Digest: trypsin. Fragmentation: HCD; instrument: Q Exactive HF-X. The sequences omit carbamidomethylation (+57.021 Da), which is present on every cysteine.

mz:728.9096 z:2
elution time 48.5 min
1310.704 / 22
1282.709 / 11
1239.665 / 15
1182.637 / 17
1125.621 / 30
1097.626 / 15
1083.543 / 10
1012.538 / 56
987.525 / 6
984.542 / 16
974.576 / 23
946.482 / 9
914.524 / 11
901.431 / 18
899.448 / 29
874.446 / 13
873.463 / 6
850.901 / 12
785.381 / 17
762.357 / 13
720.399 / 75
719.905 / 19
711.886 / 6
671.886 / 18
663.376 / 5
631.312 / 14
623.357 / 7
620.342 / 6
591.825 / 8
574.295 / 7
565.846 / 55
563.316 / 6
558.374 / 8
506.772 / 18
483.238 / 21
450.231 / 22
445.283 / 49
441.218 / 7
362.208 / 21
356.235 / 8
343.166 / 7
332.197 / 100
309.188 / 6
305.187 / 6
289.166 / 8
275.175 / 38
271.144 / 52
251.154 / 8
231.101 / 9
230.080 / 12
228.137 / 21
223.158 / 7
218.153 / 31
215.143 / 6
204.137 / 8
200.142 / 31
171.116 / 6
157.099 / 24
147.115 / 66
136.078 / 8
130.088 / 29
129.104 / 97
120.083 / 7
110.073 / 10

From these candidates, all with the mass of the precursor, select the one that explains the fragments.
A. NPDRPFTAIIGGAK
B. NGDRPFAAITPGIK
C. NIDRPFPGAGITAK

Pick A, NPDRPFTAIIGGAK. Matched b and y ions per candidate: 20 for A, 3 for B and 8 for C.

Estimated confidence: secure
Fragment assignments: y1 = 147.115; y2 = 218.153; y3 = 275.175; y4 = 332.197; y5 = 445.283; y6 = 558.374; y10 = 974.576; y11^2+ = 565.846; y12^2+ = 623.357; y13^2+ = 671.886; b4 = 483.238; b8 = 899.448; b8^2+ = 450.231; b9 = 1012.538; b9^2+ = 506.772; b10 = 1125.621; b10^2+ = 563.316; b11 = 1182.637; b11^2+ = 591.825; b12 = 1239.665; b12^2+ = 620.342; b13 = 1310.704; y1-H2O = 129.104; y1-NH3 = 130.088; y2-H2O = 200.142; y13-NH3^2+ = 663.376; a9 = 984.542; a10 = 1097.626; a13 = 1282.709; precursor-H2O^2+ = 719.905; precursor-NH3^2+ = 720.399; int(IG) = 171.116; int(IGG) = 228.137; immonium F = 120.083